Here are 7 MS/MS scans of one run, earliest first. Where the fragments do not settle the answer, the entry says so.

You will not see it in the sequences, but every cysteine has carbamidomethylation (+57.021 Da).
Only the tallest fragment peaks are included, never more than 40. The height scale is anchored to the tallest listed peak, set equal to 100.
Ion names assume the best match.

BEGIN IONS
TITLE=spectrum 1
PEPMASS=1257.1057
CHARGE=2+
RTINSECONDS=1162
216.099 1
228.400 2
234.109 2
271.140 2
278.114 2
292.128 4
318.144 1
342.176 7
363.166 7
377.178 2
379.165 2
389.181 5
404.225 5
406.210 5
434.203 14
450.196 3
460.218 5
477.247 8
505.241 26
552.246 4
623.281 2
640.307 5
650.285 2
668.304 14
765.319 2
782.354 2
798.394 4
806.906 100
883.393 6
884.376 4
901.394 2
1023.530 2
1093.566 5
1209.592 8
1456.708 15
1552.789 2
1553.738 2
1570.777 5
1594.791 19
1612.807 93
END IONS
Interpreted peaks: no assignments
Assignment: unidentified

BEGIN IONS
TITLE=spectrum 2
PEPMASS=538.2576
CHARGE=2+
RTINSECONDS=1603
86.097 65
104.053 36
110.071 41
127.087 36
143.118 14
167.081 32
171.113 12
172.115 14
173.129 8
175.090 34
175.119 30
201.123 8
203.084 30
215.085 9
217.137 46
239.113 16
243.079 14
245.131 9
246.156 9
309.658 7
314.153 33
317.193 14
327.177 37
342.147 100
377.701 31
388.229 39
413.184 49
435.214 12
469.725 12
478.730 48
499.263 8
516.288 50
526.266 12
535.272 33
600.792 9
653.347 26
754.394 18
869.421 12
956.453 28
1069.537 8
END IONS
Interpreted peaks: no assignments
Assignment: unidentified

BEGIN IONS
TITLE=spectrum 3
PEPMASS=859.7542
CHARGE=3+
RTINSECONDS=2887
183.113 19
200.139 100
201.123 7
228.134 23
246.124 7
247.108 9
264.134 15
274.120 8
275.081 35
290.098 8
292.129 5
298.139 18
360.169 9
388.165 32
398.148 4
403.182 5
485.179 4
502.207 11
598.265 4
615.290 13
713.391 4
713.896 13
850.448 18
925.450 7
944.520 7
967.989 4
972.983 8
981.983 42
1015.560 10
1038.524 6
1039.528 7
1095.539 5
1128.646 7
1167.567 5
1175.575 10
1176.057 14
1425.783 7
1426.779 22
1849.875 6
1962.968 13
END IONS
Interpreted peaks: no assignments
Assignment: no reliable match

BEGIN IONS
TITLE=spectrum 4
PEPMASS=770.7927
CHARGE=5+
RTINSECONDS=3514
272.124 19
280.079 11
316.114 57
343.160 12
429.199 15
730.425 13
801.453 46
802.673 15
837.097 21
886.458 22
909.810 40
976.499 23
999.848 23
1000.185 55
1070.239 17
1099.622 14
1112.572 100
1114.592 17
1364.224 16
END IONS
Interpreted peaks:
mz,ion
1000.19,y28+++ 13C
801.45,y8
909.81,y25+++
999.85,y28+++
837.10,y23+++
272.12,b3
1364.22,y25++
1099.62,y11
730.43,y7
343.16,b4
Assignment: AAEAQGDPIAAQAFYAEGARHITTFYGQLAAEKAGVR (confidence 0.60)

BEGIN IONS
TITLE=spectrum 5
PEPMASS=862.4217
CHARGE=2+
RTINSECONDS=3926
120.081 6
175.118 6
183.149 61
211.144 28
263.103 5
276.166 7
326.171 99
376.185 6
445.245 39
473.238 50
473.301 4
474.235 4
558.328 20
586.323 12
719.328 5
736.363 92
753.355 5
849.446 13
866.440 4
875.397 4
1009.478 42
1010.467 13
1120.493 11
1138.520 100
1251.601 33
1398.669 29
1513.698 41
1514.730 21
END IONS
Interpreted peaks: no assignments
Assignment: not identified

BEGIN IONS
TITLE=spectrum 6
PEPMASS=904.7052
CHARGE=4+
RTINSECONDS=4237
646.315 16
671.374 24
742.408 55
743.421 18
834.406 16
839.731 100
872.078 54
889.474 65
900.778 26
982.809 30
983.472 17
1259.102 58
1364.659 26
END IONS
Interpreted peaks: no assignments
Assignment: no peptide assigned

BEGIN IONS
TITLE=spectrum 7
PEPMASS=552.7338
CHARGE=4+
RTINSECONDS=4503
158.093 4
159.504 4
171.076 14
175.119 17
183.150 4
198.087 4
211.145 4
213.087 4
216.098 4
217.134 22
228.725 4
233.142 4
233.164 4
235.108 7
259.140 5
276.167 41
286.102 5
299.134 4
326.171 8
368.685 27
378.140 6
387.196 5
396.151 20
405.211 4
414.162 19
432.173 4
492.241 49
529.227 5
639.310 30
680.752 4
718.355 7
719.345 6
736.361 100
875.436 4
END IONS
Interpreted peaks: no assignments
Assignment: unknown

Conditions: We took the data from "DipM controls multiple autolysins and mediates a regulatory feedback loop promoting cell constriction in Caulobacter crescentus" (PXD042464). Derived from Caulobacter vibrioides. Conditions of this sample: strain: NA1000 derivative; material: cells; extract: anti-FLAG co-immunoprecipitation after formaldehyde crosslinking. enzyme=trypsin. The peptide ions were fragmented by HCD; the mass spectrometer was Q Exactive Plus.